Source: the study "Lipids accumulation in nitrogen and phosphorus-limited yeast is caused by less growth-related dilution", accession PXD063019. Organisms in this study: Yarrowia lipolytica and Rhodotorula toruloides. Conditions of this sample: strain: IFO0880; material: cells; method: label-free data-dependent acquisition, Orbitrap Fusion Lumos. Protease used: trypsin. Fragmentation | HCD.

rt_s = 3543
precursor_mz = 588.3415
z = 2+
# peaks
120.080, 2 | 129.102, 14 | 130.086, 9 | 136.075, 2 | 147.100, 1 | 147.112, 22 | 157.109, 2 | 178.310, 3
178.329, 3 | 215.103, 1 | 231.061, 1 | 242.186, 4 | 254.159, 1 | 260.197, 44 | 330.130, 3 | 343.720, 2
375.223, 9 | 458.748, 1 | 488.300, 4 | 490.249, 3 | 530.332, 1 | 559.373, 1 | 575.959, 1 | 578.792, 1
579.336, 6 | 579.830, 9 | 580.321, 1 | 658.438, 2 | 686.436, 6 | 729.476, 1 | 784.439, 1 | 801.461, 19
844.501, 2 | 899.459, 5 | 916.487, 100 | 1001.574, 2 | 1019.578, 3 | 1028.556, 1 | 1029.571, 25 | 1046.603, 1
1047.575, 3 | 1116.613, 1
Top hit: RFALVVDDLK (good)
Calculated monoisotopic mass: 1174.6710 Da
Precursor mass error: -2.2 ppm
Share of listed intensity explained: 92%
Backbone bonds with an ion: 6 of 9
Measured neutral mass: 1174.668 Da
Order not shown by the fragments: F2-L4
Peak identities: b8 at 916.487; y2 at 260.197; b9 at 1029.571; y1 at 147.112; b7 at 801.461; y1-H2O at 129.102; y3 at 375.223; y1-NH3 at 130.086; prec-NH3^2+ at 579.830; prec-H2O^2+ at 579.336; b6 at 686.436; b8-NH3 at 899.459; y2-H2O at 242.186; b4 at 488.300; y4 at 490.249; VDD internal at 330.130; y9 at 1019.578; a6 at 658.438; immonium F at 120.080; y9-H2O at 1001.574; b6^2+ at 343.720; VD internal at 215.103; b8^2+ at 458.748; b7-NH3 at 784.439; DD internal at 231.061